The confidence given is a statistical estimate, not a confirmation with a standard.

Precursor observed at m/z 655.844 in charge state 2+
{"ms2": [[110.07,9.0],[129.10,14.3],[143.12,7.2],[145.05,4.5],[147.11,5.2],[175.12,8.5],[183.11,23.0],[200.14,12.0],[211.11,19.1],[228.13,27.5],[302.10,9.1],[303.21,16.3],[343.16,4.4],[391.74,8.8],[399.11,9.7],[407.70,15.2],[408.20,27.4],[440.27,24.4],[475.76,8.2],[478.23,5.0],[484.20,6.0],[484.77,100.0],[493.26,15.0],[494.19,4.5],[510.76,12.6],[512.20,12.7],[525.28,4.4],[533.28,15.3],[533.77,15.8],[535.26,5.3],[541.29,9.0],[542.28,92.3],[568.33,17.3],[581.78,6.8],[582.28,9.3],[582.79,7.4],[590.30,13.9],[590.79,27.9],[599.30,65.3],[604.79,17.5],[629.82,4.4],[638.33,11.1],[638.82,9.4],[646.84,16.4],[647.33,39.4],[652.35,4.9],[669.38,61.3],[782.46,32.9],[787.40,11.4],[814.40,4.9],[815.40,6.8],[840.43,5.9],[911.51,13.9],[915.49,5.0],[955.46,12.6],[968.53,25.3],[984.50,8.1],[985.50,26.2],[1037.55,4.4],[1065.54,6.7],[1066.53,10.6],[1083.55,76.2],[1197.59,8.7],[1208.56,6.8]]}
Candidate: LNN(deam)GEITQHRK
Chance of being right: 0.99
Calculated mass: 1309.6739 Da; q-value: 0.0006; Protein match: C4b-binding protein alpha chain (C4BPA, P04003); Measured neutral mass: 1309.673 Da; Residues the ladder does not order: none
Fragment matches: 110.07 (imm. H), 129.10 (y1-H2O), 147.11 (y1), 200.14 (a2), 211.11 (b2-NH3), 228.13 (b2), 302.10 (int N(deam)GE), 303.21 (y2), 343.16 (b3), 391.74 (y6^2), 440.27 (y3), 475.76 (y8-H2O^2), 484.77 (y8^2), 512.20 (b5-NH3), 533.28 (y9-H2O^2), 533.77 (y9-NH3^2), 542.28 (y9^2), 568.33 (y4), 582.79 (b10^2), 590.30 (y10-H2O^2), 590.79 (y10-NH3^2), 599.30 (y10^2), 646.84 (precursor-H2O^2), 647.33 (precursor-NH3^2), 652.35 (y5-NH3), 669.38 (y5), 782.46 (y6), 911.51 (y7), 968.53 (y8), 1065.54 (y9-H2O), 1066.53 (y9-NH3), 1083.55 (y9), 1197.59 (y10)

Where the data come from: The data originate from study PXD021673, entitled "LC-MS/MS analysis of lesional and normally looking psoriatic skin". The biological material was derived from Homo sapiens. Sample conditions: material: healthy skin; clinical group: healthy volunteer. The proteins underwent trypsin digestion. Fragmentation by HCD; spectra measured on Q Exactive.